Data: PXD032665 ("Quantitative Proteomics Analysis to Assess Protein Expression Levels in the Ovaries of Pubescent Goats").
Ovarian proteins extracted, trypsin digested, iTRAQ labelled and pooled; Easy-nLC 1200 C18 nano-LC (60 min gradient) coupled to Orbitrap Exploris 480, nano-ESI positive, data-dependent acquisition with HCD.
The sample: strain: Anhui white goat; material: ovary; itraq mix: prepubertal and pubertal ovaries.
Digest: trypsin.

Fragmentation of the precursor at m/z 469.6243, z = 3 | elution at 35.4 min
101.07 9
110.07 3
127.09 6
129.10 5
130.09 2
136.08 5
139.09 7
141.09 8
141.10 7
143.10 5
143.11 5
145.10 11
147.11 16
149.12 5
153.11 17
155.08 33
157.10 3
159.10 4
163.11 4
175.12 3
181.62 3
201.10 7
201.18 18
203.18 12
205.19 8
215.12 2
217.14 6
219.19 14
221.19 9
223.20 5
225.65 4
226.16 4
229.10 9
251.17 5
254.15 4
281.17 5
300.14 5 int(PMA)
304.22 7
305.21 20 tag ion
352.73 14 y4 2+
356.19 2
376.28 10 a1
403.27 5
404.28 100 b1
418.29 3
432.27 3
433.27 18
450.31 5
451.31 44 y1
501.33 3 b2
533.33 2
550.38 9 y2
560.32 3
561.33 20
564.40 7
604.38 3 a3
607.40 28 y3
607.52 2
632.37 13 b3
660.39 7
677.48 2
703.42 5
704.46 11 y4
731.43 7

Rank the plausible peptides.
  [+304.2054]-VPMAPGVK[+304.2054] [very strong]

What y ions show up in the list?
y1, y2, y3 and y4.

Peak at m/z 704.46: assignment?
m/z 704.46 is identified as y4, representing the last 4 residues (PGVK), charge 1+.

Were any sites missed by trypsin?
Zero missed sites.